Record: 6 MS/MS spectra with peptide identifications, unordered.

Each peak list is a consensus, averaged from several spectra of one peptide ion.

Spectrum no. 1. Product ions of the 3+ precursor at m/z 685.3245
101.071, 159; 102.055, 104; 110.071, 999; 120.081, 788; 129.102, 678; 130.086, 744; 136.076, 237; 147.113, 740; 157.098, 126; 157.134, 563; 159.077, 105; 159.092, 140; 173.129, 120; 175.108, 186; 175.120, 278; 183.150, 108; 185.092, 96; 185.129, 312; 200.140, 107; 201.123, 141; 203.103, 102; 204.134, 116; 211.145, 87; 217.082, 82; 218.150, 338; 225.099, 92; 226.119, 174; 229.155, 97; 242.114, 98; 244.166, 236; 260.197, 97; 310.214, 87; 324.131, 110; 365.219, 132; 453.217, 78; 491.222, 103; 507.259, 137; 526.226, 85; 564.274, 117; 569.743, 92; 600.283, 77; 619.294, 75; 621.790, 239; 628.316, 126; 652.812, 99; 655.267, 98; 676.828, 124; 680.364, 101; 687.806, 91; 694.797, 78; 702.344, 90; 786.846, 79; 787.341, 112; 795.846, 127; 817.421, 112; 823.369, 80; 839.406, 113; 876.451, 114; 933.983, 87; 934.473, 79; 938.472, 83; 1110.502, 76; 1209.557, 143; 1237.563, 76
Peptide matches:
1. TTGEHEVSFQVHSEVFAK with a sodium ion in place of a proton (+21.982 Da); the site is not settled [99%]
Assigned peaks:
101.071, 159 (imm(Q)); 102.055, 104 (imm(E)); 110.071, 999 (imm(H)); 120.081, 788 (imm(F)); 129.102, 678 (y1-H2O+); 130.086, 744 (y1-NH3+); 136.076, 237 (none); 147.113, 740 (y1+); 157.098, 126 (none); 157.134, 563 (none); 159.077, 105 (int(TG)); 159.092, 140 (none); 173.129, 120 (none); 175.108, 186 (a2+); 175.120, 278 (none); 183.150, 108 (none); 185.092, 96 (b2-H2O+); 185.129, 312 (none); 200.140, 107 (y2-H2O+); 201.123, 141 (y2-NH3+); 203.103, 102 (b2+); 204.134, 116 (none); 211.145, 87 (none); 217.082, 82 (none); 218.150, 338 (y2+); 225.099, 92 (int(HS)); 226.119, 174 (none); 229.155, 97 (none); 242.114, 98 (b3-H2O+); 244.166, 236 (none); 260.197, 97 (none); 310.214, 87 (none); 324.131, 110 (int(GEH)); 365.219, 132 (y3+); 453.217, 78 (int(HEVS)); 491.222, 103 (none); 507.259, 137 (none); 526.226, 85 (b5+); 564.274, 117 (none); 569.743, 92 (none); 600.283, 77 (none); 619.294, 75 (none); 621.790, 239 (none); 628.316, 126 (none); 652.812, 99 (none); 655.267, 98 (b6+); 676.828, 124 (none); 680.364, 101 (none); 687.806, 91 (none); 694.797, 78 (none); 702.344, 90 (y6+); 786.846, 79 (b14-H2O++); 787.341, 112 (b14-H2O++ isotope); 795.846, 127 (b14++); 817.421, 112 (none); 823.369, 80 (none); 839.406, 113 (y7+); 876.451, 114 (none); 933.983, 87 (none); 934.473, 79 (none); 938.472, 83 (y8+); 1110.502, 76 (none); 1209.557, 143 (none); 1237.563, 76 (none)

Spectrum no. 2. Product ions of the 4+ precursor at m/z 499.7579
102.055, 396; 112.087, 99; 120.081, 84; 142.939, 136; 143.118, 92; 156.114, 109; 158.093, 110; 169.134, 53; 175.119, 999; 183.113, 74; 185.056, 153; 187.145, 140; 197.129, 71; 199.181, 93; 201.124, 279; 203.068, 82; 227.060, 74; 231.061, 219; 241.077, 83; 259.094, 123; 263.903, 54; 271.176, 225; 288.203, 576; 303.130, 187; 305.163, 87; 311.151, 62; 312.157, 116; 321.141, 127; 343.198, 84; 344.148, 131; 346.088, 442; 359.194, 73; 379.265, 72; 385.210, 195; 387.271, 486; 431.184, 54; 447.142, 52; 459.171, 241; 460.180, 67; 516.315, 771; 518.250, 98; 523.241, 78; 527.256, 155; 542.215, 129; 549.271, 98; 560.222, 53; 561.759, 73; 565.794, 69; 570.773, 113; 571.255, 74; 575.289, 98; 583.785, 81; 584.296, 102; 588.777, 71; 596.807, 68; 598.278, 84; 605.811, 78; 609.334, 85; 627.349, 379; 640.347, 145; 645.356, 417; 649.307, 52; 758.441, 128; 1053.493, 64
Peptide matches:
1. IDDDLTLLSETLEEVLR and a sodium ion in place of a proton (+21.982 Da), position not fixed by the fragments [99%]
Assigned peaks:
102.055, 396 (imm(E)); 112.087, 99 (imm(R-NH3)); 120.081, 84 (none); 142.939, 136 (none); 143.118, 92 (none); 156.114, 109 (none); 158.093, 110 (y1-NH3+); 169.134, 53 (none); 175.119, 999 (y1+); 183.113, 74 (none); 185.056, 153 (none); 187.145, 140 (none); 197.129, 71 (none); 199.181, 93 (none); 201.124, 279 (a2+); 203.068, 82 (int(DD-CO)); 227.060, 74 (none); 231.061, 219 (int(DD)); 241.077, 83 (none); 259.094, 123 (int(EE)); 263.903, 54 (none); 271.176, 225 (y2-NH3+); 288.203, 576 (y2+); 303.130, 187 (none); 305.163, 87 (none); 311.151, 62 (none); 312.157, 116 (none); 321.141, 127 (none); 343.198, 84 (none); 344.148, 131 (b3+); 346.088, 442 (int(DDD)); 359.194, 73 (none); 379.265, 72 (none); 385.210, 195 (none); 387.271, 486 (y3+); 431.184, 54 (none); 447.142, 52 (none); 459.171, 241 (b4+); 460.180, 67 (b4+ isotope); 516.315, 771 (y4+); 518.250, 98 (none); 523.241, 78 (none); 527.256, 155 (none); 542.215, 129 (none); 549.271, 98 (y9++); 560.222, 53 (none); 561.759, 73 (none); 565.794, 69 (none); 570.773, 113 (none); 571.255, 74 (none); 575.289, 98 (none); 583.785, 81 (none); 584.296, 102 (none); 588.777, 71 (none); 596.807, 68 (y10-H2O++); 598.278, 84 (none); 605.811, 78 (none); 609.334, 85 (none); 627.349, 379 (y5-H2O+); 640.347, 145 (none); 645.356, 417 (y5+); 649.307, 52 (none); 758.441, 128 (y6+); 1053.493, 64 (none)

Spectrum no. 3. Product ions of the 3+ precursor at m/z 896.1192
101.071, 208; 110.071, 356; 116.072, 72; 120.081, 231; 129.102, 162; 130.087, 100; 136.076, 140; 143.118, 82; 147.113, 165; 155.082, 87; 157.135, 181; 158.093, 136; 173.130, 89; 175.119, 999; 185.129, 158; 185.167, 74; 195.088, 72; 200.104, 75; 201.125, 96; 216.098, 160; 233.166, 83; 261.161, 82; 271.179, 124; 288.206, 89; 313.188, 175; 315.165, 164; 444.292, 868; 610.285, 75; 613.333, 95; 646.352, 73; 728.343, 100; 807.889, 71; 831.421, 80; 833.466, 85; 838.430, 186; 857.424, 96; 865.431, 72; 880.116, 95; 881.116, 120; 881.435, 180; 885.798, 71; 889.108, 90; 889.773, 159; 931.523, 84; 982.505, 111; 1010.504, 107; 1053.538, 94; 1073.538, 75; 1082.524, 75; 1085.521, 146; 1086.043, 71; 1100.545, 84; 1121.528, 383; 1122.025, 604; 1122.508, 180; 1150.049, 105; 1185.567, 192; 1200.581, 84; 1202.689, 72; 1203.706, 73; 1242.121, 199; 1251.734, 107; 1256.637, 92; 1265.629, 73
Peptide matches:
1. IAQF[+44.9851]NVVSEAHNEGTIVSVSDGVIR [90%]
Assigned peaks:
101.071, 208 (imm(Q)); 110.071, 356 (imm(H)); 116.072, 72 (none); 120.081, 231 (imm(F)); 129.102, 162 (none); 130.087, 100 (none); 136.076, 140 (none); 143.118, 82 (none); 147.113, 165 (none); 155.082, 87 (none); 157.135, 181 (a2+); 158.093, 136 (y1-NH3+); 173.130, 89 (none); 175.119, 999 (y1+); 185.129, 158 (b2+); 185.167, 74 (none); 195.088, 72 (none); 200.104, 75 (int(AQ)); 201.125, 96 (none); 216.098, 160 (none); 233.166, 83 (none); 261.161, 82 (none); 271.179, 124 (y2-NH3+); 288.206, 89 (y2+); 313.188, 175 (b3+); 315.165, 164 (y6-NH3++); 444.292, 868 (y4+); 610.285, 75 (none); 613.333, 95 (none); 646.352, 73 (y6+); 728.343, 100 (none); 807.889, 71 (none); 831.421, 80 (none); 833.466, 85 (none); 838.430, 186 (none); 857.424, 96 (none); 865.431, 72 (none); 880.116, 95 (none); 881.116, 120 (none); 881.435, 180 (none); 885.798, 71 (none); 889.108, 90 (none); 889.773, 159 (none); 931.523, 84 (y9+); 982.505, 111 (none); 1010.504, 107 (none); 1053.538, 94 (none); 1073.538, 75 (none); 1082.524, 75 (none); 1085.521, 146 (none); 1086.043, 71 (none); 1100.545, 84 (none); 1121.528, 383 (none); 1122.025, 604 (b21++); 1122.508, 180 (b21++ isotope); 1150.049, 105 (none); 1185.567, 192 (none); 1200.581, 84 (none); 1202.689, 72 (y12+); 1203.706, 73 (y12+ isotope); 1242.121, 199 (none); 1251.734, 107 (none); 1256.637, 92 (b24++); 1265.629, 73 (none)

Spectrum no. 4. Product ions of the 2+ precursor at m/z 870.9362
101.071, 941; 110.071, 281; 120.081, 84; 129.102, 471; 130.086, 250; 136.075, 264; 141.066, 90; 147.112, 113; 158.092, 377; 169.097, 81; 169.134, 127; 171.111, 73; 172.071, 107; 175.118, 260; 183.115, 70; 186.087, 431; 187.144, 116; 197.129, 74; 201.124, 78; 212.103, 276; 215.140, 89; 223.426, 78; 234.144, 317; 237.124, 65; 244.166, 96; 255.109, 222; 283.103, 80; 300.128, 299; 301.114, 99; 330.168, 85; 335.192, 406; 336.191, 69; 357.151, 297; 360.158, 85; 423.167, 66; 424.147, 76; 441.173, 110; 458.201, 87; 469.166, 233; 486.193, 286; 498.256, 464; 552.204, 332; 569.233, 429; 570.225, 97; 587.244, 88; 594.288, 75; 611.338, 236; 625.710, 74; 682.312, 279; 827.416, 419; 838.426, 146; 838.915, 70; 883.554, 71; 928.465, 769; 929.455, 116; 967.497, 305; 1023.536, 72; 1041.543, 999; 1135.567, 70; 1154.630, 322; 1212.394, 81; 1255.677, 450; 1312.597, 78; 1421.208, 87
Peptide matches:
1. [+57.0215]-AGNGETILTSELYTSK [99%]
Assigned peaks:
101.071, 941 (a1+); 110.071, 281 (none); 120.081, 84 (none); 129.102, 471 (y1-H2O+); 130.086, 250 (y1-NH3+); 136.075, 264 (imm(Y)); 141.066, 90 (none); 147.112, 113 (y1+); 158.092, 377 (a2+); 169.097, 81 (none); 169.134, 127 (none); 171.111, 73 (none); 172.071, 107 (int(GN)); 175.118, 260 (none); 183.115, 70 (none); 186.087, 431 (b2+); 187.144, 116 (int(TI-CO)); 197.129, 74 (int(TI-H2O)); 201.124, 78 (none); 212.103, 276 (none); 215.140, 89 (int(TI)); 223.426, 78 (none); 234.144, 317 (y2+); 237.124, 65 (none); 244.166, 96 (none); 255.109, 222 (none); 283.103, 80 (b3-NH3+); 300.128, 299 (b3+); 301.114, 99 (int(NGE)); 330.168, 85 (int(SEL)); 335.192, 406 (y3+); 336.191, 69 (y3+ isotope); 357.151, 297 (b4+); 360.158, 85 (none); 423.167, 66 (none); 424.147, 76 (none); 441.173, 110 (none); 458.201, 87 (a5+); 469.166, 233 (b5-NH3+); 486.193, 286 (b5+); 498.256, 464 (y4+); 552.204, 332 (none); 569.233, 429 (b6-H2O+); 570.225, 97 (none); 587.244, 88 (b6+); 594.288, 75 (none); 611.338, 236 (y5+); 625.710, 74 (none); 682.312, 279 (b7-H2O+); 827.416, 419 (y7+); 838.426, 146 (none); 838.915, 70 (none); 883.554, 71 (none); 928.465, 769 (y8+); 929.455, 116 (y8+ isotope); 967.497, 305 (none); 1023.536, 72 (y9-H2O+); 1041.543, 999 (y9+); 1135.567, 70 (none); 1154.630, 322 (y10+); 1212.394, 81 (none); 1255.677, 450 (y11+); 1312.597, 78 (none); 1421.208, 87 (none)

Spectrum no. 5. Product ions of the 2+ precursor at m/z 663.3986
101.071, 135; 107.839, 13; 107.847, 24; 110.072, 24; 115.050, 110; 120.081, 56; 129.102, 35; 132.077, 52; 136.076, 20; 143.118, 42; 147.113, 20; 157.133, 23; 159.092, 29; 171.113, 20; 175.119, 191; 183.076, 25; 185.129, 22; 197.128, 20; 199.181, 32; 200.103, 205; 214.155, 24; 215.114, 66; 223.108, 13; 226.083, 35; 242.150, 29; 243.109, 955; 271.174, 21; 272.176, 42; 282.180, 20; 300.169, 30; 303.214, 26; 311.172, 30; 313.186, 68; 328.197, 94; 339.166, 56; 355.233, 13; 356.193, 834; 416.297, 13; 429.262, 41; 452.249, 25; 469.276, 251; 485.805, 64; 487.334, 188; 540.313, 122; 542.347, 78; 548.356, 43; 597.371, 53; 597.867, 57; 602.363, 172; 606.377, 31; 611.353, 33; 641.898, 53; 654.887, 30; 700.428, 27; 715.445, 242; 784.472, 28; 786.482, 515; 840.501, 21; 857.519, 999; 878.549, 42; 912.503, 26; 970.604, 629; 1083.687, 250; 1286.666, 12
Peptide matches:
1. [+43.0058]-AQLLAAIDALKR [99%]
Assigned peaks:
101.071, 135 (imm(Q)); 107.839, 13 (none); 107.847, 24 (none); 110.072, 24 (none); 115.050, 110 (b1+); 120.081, 56 (none); 129.102, 35 (none); 132.077, 52 (none); 136.076, 20 (none); 143.118, 42 (none); 147.113, 20 (none); 157.133, 23 (int(LA-CO)); 159.092, 29 (none); 171.113, 20 (none); 175.119, 191 (y1+); 183.076, 25 (none); 185.129, 22 (int(LA)); 197.128, 20 (none); 199.181, 32 (none); 200.103, 205 (none); 214.155, 24 (int(QL-CO)); 215.114, 66 (a2+); 223.108, 13 (none); 226.083, 35 (b2-NH3+); 242.150, 29 (int(QL)); 243.109, 955 (b2+); 271.174, 21 (none); 272.176, 42 (none); 282.180, 20 (none); 300.169, 30 (none); 303.214, 26 (y2+); 311.172, 30 (none); 313.186, 68 (none); 328.197, 94 (a3+); 339.166, 56 (b3-NH3+); 355.233, 13 (int(QLL)); 356.193, 834 (b3+); 416.297, 13 (y3+); 429.262, 41 (y8++); 452.249, 25 (b4-NH3+); 469.276, 251 (b4+); 485.805, 64 (y9++); 487.334, 188 (y4+); 540.313, 122 (b5+); 542.347, 78 (y10++); 548.356, 43 (none); 597.371, 53 (y11-H2O++); 597.867, 57 (y11-NH3++); 602.363, 172 (y5+); 606.377, 31 (y11++); 611.353, 33 (b6+); 641.898, 53 (none); 654.887, 30 (parent-NH3++); 700.428, 27 (none); 715.445, 242 (y6+); 784.472, 28 (none); 786.482, 515 (y7+); 840.501, 21 (y8-NH3+); 857.519, 999 (y8+); 878.549, 42 (none); 912.503, 26 (none); 970.604, 629 (y9+); 1083.687, 250 (y10+); 1286.666, 12 (none)

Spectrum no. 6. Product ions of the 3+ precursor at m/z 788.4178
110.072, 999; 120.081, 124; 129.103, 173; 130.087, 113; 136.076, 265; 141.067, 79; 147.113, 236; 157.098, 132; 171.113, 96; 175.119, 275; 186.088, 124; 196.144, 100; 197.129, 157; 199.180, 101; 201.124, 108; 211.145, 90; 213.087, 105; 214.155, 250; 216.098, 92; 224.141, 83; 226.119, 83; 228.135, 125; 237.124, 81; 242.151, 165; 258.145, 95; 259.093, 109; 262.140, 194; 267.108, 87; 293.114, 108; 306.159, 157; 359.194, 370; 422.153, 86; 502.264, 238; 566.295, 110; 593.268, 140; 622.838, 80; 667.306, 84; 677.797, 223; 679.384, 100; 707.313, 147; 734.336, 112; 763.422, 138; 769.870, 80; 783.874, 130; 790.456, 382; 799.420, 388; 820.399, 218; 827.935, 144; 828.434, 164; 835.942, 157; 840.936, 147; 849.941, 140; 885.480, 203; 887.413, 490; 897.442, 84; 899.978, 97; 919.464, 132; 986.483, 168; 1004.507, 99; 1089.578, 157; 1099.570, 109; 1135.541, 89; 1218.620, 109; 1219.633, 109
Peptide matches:
1. QQLILPDTVHEGIVINSAEMR [90%]
Assigned peaks:
110.072, 999 (imm(H)); 120.081, 124 (none); 129.103, 173 (none); 130.087, 113 (none); 136.076, 265 (none); 141.067, 79 (none); 147.113, 236 (none); 157.098, 132 (none); 171.113, 96 (none); 175.119, 275 (y1+); 186.088, 124 (none); 196.144, 100 (none); 197.129, 157 (none); 199.180, 101 (none); 201.124, 108 (none); 211.145, 90 (none); 213.087, 105 (none); 214.155, 250 (none); 216.098, 92 (none); 224.141, 83 (none); 226.119, 83 (none); 228.135, 125 (none); 237.124, 81 (none); 242.151, 165 (none); 258.145, 95 (none); 259.093, 109 (none); 262.140, 194 (none); 267.108, 87 (none); 293.114, 108 (none); 306.159, 157 (y2+); 359.194, 370 (none); 422.153, 86 (none); 502.264, 238 (none); 566.295, 110 (none); 593.268, 140 (y5+); 622.838, 80 (none); 667.306, 84 (none); 677.797, 223 (none); 679.384, 100 (none); 707.313, 147 (y6+); 734.336, 112 (none); 763.422, 138 (b14-H2O++); 769.870, 80 (y14-NH3++); 783.874, 130 (none); 790.456, 382 (b7-H2O+); 799.420, 388 (none); 820.399, 218 (y7+); 827.935, 144 (none); 828.434, 164 (none); 835.942, 157 (none); 840.936, 147 (none); 849.941, 140 (none); 885.480, 203 (none); 887.413, 490 (none); 897.442, 84 (none); 899.978, 97 (none); 919.464, 132 (y8+); 986.483, 168 (none); 1004.507, 99 (none); 1089.578, 157 (y10+); 1099.570, 109 (none); 1135.541, 89 (none); 1218.620, 109 (y11+); 1219.633, 109 (y11+ isotope)

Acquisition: Sample: Escherichia coli. Fragmented using HCD.